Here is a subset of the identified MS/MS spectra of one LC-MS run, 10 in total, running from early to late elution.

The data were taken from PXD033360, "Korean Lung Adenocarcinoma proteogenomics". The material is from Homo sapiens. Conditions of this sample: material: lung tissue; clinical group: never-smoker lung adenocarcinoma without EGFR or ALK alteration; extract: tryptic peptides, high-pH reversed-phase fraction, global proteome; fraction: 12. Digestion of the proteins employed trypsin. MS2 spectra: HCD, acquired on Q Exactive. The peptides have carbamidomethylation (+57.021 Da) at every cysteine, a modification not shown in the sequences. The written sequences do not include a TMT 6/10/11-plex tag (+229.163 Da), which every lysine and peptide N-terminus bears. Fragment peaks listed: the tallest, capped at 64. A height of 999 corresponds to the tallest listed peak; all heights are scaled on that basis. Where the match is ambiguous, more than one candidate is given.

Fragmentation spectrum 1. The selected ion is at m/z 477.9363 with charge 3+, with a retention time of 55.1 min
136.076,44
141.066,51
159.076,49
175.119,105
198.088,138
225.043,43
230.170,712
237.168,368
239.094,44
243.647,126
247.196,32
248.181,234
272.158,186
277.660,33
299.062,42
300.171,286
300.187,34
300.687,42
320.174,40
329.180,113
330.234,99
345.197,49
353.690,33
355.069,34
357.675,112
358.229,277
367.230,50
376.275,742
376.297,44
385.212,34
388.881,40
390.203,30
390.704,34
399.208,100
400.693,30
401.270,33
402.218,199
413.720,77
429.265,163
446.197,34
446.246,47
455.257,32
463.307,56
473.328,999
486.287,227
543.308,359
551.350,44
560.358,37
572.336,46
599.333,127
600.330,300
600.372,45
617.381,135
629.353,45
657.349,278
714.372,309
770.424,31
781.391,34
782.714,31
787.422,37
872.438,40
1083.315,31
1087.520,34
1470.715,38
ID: QAGGGGGTGSPK (0.99)
Error: -0.9 ppm; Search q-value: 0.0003; From protein: Laminin subunit beta-3 (LAMB3, Q13751); Order not fixed by the main ion series: none
Labelled peaks: 376.275 (y1+) | 473.328 (y2+) | 237.168 (y2++) | 560.358 (y3+) | 617.381 (y4+) | 358.229 (b1+) | 429.265 (b2+) | 486.287 (b3+) | 543.308 (b4+) | 600.330 (b5+) | 657.349 (b6+) | 714.372 (b7+) | 872.438 (b9+) | 300.187 (y4-H2O++) | 330.234 (a1+) | 401.270 (a2+) | 572.336 (a5+) | 629.353 (a6+) | 141.066 (internal GT-H2O) | 159.076 (internal GT) | 230.170 (tag ion)

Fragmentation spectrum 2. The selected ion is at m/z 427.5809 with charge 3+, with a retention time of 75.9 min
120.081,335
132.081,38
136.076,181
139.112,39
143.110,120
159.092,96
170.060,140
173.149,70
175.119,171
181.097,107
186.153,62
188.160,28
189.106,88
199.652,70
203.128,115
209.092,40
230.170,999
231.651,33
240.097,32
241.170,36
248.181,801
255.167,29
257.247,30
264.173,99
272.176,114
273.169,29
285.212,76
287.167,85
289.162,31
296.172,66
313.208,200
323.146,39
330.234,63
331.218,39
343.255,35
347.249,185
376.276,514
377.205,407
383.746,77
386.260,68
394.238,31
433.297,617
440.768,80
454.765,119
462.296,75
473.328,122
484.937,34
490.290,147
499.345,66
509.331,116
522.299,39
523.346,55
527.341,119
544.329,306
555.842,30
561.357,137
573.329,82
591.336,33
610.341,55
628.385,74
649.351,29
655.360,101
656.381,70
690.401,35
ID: M[Oxidation]LTEQGK (0.99)
Error: -0.2 ppm; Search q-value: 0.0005; From protein: NAD(P) transhydrogenase, mitochondrial (NNT, Q13423); Order not fixed by the main ion series: none
Labelled peaks: 376.276 (y1+) | 433.297 (y2+) | 561.357 (y3+) | 690.401 (y4+) | 377.205 (b1+) | 490.290 (b2+) | 591.336 (b3+) | 544.329 (y3-NH3+) | 527.341 (b3-CH4SO+) | 573.329 (b3-H2O+) | 656.381 (b4-CH4SO+) | 462.296 (a2+) | 230.170 (tag ion)

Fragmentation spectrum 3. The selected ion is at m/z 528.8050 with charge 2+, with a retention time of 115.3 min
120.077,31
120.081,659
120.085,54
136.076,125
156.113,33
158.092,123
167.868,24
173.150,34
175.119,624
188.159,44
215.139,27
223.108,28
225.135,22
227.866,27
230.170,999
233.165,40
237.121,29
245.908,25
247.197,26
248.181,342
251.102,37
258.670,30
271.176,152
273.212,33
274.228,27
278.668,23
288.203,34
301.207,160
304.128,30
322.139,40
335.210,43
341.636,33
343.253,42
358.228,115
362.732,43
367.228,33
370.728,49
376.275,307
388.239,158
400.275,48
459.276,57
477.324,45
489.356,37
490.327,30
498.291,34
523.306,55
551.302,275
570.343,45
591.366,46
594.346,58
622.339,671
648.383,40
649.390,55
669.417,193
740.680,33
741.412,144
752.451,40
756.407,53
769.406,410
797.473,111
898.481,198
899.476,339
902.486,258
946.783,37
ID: ASYAFLR (0.95)
Error: -1.2 ppm; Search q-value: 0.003; From protein: Leucine-rich repeat-containing protein 14 (LRRC14, Q15048); Order not fixed by the main ion series: none
Labelled peaks: 175.119 (y1+) | 288.203 (y2+) | 756.407 (y6+) | 301.207 (b1+) | 388.239 (b2+) | 551.302 (b3+) | 622.339 (b4+) | 769.406 (b5+) | 158.092 (y1-NH3+) | 271.176 (y2-NH3+) | 273.212 (a1+) | 523.306 (a3+) | 594.346 (a4+) | 741.412 (a5+) | 223.108 (internal SY-CO) | 251.102 (internal SY) | 304.128 (internal SYA-H2O) | 322.139 (internal SYA) | 120.081 (imm. F) | 136.076 (imm. Y) | 230.170 (tag ion)

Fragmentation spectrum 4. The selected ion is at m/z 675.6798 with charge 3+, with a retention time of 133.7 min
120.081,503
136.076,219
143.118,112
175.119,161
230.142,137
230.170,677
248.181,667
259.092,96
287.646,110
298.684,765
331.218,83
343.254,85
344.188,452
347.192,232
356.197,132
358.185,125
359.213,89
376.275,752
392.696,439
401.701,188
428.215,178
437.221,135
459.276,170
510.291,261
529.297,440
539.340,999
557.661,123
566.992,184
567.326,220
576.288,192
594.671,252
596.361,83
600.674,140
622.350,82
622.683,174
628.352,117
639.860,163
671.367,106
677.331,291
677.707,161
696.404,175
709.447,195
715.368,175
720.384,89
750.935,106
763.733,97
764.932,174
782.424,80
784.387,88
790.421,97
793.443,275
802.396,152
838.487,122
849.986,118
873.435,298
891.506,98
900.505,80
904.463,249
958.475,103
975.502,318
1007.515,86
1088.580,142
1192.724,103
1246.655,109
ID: EM[Oxidation]CLSALANLTWQSR (0.90)
Error: +7.6 ppm; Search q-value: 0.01; From protein: Set1/Ash2 histone methyltransferase complex subunit ASH2 (ASH2L, Q9UBL3); Order not fixed by the main ion series: M2-L4, S5-A6, W12-S14
Labelled peaks: 175.119 (y1+) | 576.288 (y4+) | 677.331 (y5+) | 790.421 (y6+) | 904.463 (y7+) | 975.502 (y8+) | 1088.580 (y9+) | 1246.655 (y11+) | 359.213 (b1+) | 958.475 (y8-NH3+) | 671.367 (y12-H2O++) | 715.368 (b4-CH4SO+) | 802.396 (b5-CH4SO+) | 873.435 (b6-CH4SO+) | 331.218 (a1+) | 230.170 (tag ion)

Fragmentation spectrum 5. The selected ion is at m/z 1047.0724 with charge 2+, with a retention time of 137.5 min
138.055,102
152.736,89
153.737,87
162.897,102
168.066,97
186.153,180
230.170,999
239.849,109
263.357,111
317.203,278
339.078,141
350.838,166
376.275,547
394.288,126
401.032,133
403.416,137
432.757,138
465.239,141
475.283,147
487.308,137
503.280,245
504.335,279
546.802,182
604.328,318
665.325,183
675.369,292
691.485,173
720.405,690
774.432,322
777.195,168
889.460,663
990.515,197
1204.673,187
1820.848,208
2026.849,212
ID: SWTAVDTAAQISEQK (0.99)
Error: +4.6 ppm; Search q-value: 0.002; From protein: HLA class I histocompatibility antigen, alpha chain E (HLA-E, P13747); Order not fixed by the main ion series: A8-I11, S12-E13
Labelled peaks: 376.275 (y1+) | 504.335 (y2+) | 720.405 (y4+) | 1204.673 (y9+) | 317.203 (b1+) | 503.280 (b2+) | 604.328 (b3+) | 675.369 (b4+) | 774.432 (b5+) | 889.460 (b6+) | 990.515 (b7+) | 487.308 (y2-NH3+) | 475.283 (a2+) | 230.170 (tag ion)

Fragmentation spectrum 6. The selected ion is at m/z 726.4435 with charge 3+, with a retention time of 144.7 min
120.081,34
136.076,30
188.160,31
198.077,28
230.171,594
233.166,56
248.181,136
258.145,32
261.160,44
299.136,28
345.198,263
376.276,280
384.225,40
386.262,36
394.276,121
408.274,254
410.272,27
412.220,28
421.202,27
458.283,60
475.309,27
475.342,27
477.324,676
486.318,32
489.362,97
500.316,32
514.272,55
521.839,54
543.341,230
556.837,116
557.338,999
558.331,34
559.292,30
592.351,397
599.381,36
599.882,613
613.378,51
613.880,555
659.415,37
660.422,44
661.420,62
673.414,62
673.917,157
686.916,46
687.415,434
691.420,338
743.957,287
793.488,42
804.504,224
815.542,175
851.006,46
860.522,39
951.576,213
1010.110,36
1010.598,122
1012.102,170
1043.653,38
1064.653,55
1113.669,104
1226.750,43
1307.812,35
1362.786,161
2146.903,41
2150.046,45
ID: DLKPSNIFLVDTK (0.99)
Error: +0.5 ppm; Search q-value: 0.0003; From protein: Interferon-induced, double-stranded RNA-activated protein kinase (EIF2AK2, P19525); Order not fixed by the main ion series: P4-S5
Labelled peaks: 376.276 (y1+) | 477.324 (y2+) | 592.351 (y3+) | 691.420 (y4+) | 804.504 (y5+) | 951.576 (y6+) | 1064.653 (y7+) | 1362.786 (y10+) | 860.522 (y11++) | 345.198 (b1+) | 458.283 (b2+) | 815.542 (b3+) | 408.274 (b3++) | 500.316 (b5++) | 1113.669 (b6+) | 557.338 (b6++) | 1226.750 (b7+) | 613.880 (b7++) | 687.415 (b8++) | 743.957 (b9++) | 793.488 (b10++) | 851.006 (b11++) | 673.414 (y4-H2O+) | 233.166 (internal IF-CO) | 261.160 (internal IF) | 299.136 (internal PSN) | 412.220 (internal PSNI) | 559.292 (internal PSNIF) | 120.081 (imm. F) | 230.171 (tag ion)

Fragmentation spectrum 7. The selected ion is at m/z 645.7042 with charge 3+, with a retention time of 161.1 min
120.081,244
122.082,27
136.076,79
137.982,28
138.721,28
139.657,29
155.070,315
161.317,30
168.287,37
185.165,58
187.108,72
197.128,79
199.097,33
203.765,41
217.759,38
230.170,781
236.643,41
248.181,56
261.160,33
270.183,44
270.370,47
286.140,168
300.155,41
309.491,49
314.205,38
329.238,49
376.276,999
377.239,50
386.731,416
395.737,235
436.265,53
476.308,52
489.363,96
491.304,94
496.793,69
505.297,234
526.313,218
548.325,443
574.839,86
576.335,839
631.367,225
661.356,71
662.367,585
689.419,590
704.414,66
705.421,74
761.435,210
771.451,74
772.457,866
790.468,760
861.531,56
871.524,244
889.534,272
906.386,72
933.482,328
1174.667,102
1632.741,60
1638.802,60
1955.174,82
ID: FGAALTVLGDVNGDK (0.99)
Error: +1.5 ppm; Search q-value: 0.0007; Order not fixed by the main ion series: G2-A3, G9-D10
Labelled peaks: 376.276 (y1+) | 491.304 (y2+) | 548.325 (y3+) | 662.367 (y4+) | 761.435 (y5+) | 933.482 (y7+) | 377.239 (b1+) | 505.297 (b3+) | 576.335 (b4+) | 689.419 (b5+) | 790.468 (b6+) | 889.534 (b7+) | 1174.667 (b10+) | 772.457 (b6-H2O+) | 871.524 (b7-H2O+) | 270.183 (internal VLG) | 286.140 (internal LGD) | 314.205 (internal LTV) | 120.081 (imm. F) | 230.170 (tag ion)

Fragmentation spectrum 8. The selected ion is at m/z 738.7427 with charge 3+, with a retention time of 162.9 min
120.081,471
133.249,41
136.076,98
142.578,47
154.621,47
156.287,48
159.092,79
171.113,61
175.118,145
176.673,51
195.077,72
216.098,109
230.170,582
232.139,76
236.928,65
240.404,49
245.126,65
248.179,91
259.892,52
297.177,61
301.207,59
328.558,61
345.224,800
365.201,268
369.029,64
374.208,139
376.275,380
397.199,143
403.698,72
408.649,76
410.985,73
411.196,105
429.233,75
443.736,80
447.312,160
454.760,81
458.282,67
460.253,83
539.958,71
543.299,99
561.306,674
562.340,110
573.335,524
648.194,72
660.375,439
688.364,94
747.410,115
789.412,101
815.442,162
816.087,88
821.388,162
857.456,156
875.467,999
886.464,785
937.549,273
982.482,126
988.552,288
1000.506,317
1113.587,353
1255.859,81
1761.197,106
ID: ETTVSQLLINPTDLDIGR (0.99)
Error: -2.0 ppm; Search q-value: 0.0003; From protein: Kin of IRRE-like protein 1 (KIRREL1, Q96J84); Order not fixed by the main ion series: E1-T2, L14-D15
Labelled peaks: 175.118 (y1+) | 232.139 (y2+) | 345.224 (y3+) | 573.335 (y5+) | 688.364 (y6+) | 789.412 (y7+) | 886.464 (y8+) | 443.736 (y8++) | 1000.506 (y9+) | 1113.587 (y10+) | 460.253 (b2+) | 561.306 (b3+) | 660.375 (b4+) | 747.410 (b5+) | 875.467 (b6+) | 988.552 (b7+) | 982.482 (y9-H2O+) | 543.299 (b3-H2O+) | 857.456 (b6-H2O+) | 171.113 (internal IG) | 216.098 (internal SQ) | 230.170 (tag ion)

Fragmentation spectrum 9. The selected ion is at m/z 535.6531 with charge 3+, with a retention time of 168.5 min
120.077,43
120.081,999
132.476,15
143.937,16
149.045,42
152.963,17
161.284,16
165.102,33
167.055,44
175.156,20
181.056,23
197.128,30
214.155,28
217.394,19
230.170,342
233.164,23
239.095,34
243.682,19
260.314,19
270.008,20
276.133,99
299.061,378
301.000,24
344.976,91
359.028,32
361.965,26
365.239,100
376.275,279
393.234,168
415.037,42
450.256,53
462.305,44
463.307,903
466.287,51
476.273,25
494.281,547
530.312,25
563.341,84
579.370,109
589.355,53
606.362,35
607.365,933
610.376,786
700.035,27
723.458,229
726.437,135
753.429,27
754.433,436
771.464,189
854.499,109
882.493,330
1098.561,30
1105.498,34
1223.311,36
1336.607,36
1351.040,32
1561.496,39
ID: YTLFQIFSK (0.99)
Error: -0.3 ppm; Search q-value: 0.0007; From protein: von Willebrand factor (VWF, P04275); Order not fixed by the main ion series: none
Labelled peaks: 376.275 (y1+) | 463.307 (y2+) | 610.376 (y3+) | 723.458 (y4+) | 393.234 (b1+) | 494.281 (b2+) | 607.365 (b3+) | 754.433 (b4+) | 882.493 (b5+) | 476.273 (b2-H2O+) | 589.355 (b3-H2O+) | 365.239 (a1+) | 466.287 (a2+) | 579.370 (a3+) | 726.437 (a4+) | 854.499 (a5+) | 276.133 (internal FQ) | 120.081 (imm. F) | 230.170 (tag ion)

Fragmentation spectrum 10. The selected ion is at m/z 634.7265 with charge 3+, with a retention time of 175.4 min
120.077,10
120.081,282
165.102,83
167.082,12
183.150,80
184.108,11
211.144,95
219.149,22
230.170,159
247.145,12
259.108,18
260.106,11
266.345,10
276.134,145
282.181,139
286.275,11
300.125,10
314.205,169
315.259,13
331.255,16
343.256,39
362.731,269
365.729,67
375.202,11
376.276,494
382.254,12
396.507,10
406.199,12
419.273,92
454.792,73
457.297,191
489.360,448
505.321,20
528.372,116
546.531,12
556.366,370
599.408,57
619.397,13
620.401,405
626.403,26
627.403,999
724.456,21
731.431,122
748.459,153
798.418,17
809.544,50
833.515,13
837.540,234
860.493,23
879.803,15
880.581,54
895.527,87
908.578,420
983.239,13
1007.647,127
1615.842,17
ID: LNVAPLAVFQMLK (0.99)
Error: -0.1 ppm; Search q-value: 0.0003; Order not fixed by the main ion series: none
Labelled peaks: 376.276 (y1+) | 489.360 (y2+) | 620.401 (y3+) | 748.459 (y4+) | 895.527 (y5+) | 343.256 (b1+) | 457.297 (b2+) | 556.366 (b3+) | 627.403 (b4+) | 724.456 (b5+) | 837.540 (b6+) | 908.578 (b7+) | 1007.647 (b8+) | 731.431 (y4-NH3+) | 315.259 (a1+) | 528.372 (a3+) | 599.408 (a4+) | 809.544 (a6+) | 880.581 (a7+) | 183.150 (internal PL-CO) | 211.144 (internal PL) | 219.149 (internal VF-CO) | 247.145 (internal VF) | 260.106 (internal QM) | 276.134 (internal FQ) | 282.181 (internal APL) | 375.202 (internal VFQ) | 120.081 (imm. F) | 230.170 (tag ion)